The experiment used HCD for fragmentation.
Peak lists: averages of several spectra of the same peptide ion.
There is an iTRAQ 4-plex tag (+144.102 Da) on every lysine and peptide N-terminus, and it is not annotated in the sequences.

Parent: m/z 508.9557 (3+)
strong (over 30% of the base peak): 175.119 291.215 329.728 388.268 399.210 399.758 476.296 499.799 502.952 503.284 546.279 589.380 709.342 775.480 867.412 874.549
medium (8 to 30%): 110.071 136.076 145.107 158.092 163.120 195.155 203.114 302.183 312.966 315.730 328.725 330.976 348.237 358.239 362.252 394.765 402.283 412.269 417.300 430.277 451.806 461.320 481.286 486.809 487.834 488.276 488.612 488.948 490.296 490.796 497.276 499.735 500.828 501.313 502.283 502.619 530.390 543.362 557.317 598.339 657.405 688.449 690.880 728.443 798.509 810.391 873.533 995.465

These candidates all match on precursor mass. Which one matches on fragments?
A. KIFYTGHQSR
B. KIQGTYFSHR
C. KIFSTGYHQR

Best fit: B

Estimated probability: 0.99
Annotation: 546.28 y_4 | 503.28 p-NH3^3 | 502.95 p-H2O^3 | 867.41 y_7 | 709.34 y_5 | 399.21 y_3 | 329.73 b_3^2 | 399.76 b_5-H2O^2 | 175.12 y_1 | 145.11 tag ion | 136.08 Imm-Y | 810.39 y_6 | 490.80 b_6^2 13C | 110.07 Imm-H | 158.09 y_1-NH3 | 995.47 y_8 | 358.24 b_4^2 | 490.30 b_6^2 | 481.29 b_6-H2O^2 | 598.34 b_8-H2O^2 | 530.39 b_2 | 798.51 b_5-H2O